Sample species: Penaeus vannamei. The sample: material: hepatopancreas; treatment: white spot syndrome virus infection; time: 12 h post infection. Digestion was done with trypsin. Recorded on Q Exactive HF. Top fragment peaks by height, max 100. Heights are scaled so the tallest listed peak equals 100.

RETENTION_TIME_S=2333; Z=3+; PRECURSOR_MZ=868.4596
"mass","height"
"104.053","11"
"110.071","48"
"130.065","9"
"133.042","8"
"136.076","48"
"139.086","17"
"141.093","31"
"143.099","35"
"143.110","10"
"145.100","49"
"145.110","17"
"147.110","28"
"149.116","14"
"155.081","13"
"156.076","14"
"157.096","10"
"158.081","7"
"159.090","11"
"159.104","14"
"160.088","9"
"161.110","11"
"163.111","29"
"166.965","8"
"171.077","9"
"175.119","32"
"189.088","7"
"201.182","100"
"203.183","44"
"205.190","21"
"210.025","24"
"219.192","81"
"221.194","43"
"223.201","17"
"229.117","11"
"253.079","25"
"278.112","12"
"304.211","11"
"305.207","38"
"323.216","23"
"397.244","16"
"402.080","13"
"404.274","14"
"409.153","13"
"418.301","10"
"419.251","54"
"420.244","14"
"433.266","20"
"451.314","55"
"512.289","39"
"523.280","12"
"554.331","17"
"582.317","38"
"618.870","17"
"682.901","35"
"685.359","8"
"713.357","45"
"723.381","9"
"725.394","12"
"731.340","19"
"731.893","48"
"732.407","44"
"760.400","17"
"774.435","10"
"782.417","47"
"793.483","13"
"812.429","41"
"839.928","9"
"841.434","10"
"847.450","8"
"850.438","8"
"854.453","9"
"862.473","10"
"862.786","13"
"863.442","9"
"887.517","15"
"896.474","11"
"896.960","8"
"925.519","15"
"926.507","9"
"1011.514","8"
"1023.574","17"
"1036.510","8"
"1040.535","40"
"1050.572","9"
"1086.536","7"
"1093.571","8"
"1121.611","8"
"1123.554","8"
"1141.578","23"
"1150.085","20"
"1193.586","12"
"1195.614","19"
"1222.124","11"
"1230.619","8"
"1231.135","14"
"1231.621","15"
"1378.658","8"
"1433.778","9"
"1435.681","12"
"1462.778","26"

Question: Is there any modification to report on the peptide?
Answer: Yes; an iTRAQ 8-plex tag on the N-terminus and an iTRAQ 8-plex tag on K18.

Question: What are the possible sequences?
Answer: (+304.21)-NYMVIDTPGLGDTEGERK(+304.21)
Confidence in the match: 99%

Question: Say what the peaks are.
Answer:
| m/z | ion |
|---|---|
| 451.31 | y1 |
| 419.25 | b1 |
| 731.89 | y11++ |
| 136.08 | immonium Y |
| 782.42 | y12++ |
| 713.36 | b3 |
| 812.43 | b4 |
| 1040.54 | b6 |
| 512.29 | y6++ |
| 582.32 | b2 |
| 1462.78 | y11 |
| 1141.58 | b7 |
| 1195.61 | y8 |
| 1023.57 | y6 |
| 554.33 | a2 |
| 397.24 | y4++ |
| 925.52 | b5 |
| 793.48 | y4 |
| 862.79 | precursor-NH3+++ |
| 104.05 | immonium M |
| 304.21 | y2++ |
| 896.47 | y14++ |
| 723.38 | y11-NH3++ |
| 839.93 | y13++ |
| 685.36 | a3 |
| 1123.55 | b7-H2O |
| 1011.51 | y16++ |